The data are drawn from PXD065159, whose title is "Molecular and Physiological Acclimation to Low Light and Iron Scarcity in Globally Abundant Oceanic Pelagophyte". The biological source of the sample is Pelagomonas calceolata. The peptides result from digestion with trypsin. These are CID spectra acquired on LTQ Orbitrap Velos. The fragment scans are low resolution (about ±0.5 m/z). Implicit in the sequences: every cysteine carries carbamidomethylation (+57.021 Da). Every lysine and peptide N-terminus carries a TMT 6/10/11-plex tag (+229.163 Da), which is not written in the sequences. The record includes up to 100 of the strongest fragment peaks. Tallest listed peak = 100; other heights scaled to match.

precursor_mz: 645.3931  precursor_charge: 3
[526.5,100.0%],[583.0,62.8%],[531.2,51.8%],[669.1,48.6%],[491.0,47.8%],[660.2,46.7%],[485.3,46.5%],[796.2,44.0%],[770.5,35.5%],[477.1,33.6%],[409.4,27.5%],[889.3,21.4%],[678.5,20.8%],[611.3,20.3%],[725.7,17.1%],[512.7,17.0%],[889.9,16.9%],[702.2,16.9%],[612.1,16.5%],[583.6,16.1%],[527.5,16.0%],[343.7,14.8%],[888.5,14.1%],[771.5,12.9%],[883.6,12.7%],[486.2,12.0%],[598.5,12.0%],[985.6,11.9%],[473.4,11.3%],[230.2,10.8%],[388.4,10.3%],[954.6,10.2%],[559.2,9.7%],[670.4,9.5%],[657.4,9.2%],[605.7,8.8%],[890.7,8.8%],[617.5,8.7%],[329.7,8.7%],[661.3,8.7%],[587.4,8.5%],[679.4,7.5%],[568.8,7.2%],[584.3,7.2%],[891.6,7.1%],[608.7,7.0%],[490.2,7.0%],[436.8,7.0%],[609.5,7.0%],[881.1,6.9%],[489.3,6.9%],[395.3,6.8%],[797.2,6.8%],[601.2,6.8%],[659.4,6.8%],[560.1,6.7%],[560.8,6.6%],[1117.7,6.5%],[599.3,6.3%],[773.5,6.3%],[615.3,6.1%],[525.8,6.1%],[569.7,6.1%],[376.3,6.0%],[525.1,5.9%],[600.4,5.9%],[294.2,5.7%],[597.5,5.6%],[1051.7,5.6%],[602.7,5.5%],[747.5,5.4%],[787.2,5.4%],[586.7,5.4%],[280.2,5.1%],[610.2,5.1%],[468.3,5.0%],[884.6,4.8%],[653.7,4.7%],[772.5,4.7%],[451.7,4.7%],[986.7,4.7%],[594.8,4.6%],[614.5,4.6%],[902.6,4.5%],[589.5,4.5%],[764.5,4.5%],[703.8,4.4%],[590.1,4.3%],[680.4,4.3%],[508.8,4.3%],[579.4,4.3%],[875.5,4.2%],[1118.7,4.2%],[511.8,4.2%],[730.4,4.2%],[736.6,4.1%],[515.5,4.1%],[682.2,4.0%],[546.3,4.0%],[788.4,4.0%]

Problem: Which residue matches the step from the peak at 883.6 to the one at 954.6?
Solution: The gap is 71.0, which matches alanine (A), residue mass 71.0.

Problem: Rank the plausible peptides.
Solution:
- KVMYAITAIPGVGR | 0.99

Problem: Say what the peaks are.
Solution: 343.7 -> b2++, 388.4 -> y4+, 409.4 -> b3++, 485.3 -> y5+, 486.2 -> y5+ isotope, 491.0 -> b4++, 526.5 -> b5++, 583.0 -> b6++, 587.4 -> b1+, 598.5 -> y6+, 660.2 -> b8-H2O++, 669.1 -> b8++, 725.7 -> b9++, 770.5 -> y8+, 771.5 -> y8+ isotope, 883.6 -> y9+, 884.6 -> y9+ isotope, 954.6 -> y10+, 1051.7 -> b5+, 1117.7 -> y11+, 1118.7 -> y11+ isotope

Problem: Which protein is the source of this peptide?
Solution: 40S ribosomal protein S18 (PCAL00307_LOCUS14675, A0A7S4E9C7), residues 60 to 73; number of other genes with the same peptide: 2.

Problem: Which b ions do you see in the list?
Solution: b1, b2, b3, b4, b5, b6, b8 and b9.

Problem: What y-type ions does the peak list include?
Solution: y4, y5, y6, y8, y9, y10 and y11.

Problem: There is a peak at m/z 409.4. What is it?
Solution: At m/z 409.4: b3++, corresponding to the first 3 residues (KVM), charge 2+.